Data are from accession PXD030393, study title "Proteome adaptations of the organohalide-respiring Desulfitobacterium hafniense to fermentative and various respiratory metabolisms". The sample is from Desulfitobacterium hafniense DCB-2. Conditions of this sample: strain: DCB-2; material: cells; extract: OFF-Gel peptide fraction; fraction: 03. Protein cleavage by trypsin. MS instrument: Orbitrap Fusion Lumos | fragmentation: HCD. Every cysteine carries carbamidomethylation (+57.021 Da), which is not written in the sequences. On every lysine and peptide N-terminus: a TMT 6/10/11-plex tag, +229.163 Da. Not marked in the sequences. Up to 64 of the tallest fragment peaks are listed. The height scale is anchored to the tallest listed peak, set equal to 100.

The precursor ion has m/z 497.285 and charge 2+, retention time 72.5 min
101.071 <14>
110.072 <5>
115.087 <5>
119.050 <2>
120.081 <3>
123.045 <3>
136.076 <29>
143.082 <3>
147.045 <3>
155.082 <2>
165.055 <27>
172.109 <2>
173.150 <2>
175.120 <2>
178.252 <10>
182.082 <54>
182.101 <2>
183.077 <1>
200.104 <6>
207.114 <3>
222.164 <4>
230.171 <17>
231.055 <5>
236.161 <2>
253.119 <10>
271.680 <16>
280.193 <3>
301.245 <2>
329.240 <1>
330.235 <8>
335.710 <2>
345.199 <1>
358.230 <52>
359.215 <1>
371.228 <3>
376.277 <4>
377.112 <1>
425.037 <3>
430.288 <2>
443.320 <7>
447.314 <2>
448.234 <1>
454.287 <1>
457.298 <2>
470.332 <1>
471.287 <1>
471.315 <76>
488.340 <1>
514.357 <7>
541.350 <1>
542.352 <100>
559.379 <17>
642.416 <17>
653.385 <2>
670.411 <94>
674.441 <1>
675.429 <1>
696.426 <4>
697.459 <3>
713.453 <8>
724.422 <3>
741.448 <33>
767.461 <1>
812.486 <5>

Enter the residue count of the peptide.
Number of residues: 7.

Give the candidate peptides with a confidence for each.
QLAQAAY
Estimated confidence: confident

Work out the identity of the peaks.
  101.07 immonium Q
  115.09 internal AA-CO
  136.08 immonium Y
  143.08 internal AA
  172.11 internal AQ-CO
  182.08 y(1)
  200.10 internal AQ
  230.17 tag ion
  253.12 y(2)
  330.24 a(1)
  358.23 b(1)
  443.32 a(2)
  454.29 b(2)-NH3
  471.32 b(2)
  514.36 a(3)
  542.35 b(3)
  642.42 a(4)
  653.39 b(4)-NH3
  670.41 b(4)
  713.45 a(5)
  724.42 b(5)-NH3
  741.45 b(5)
  812.49 b(6)

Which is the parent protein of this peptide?
FMN-binding domain protein (Dhaf_3775, B8FRN1), residues 137 to 143.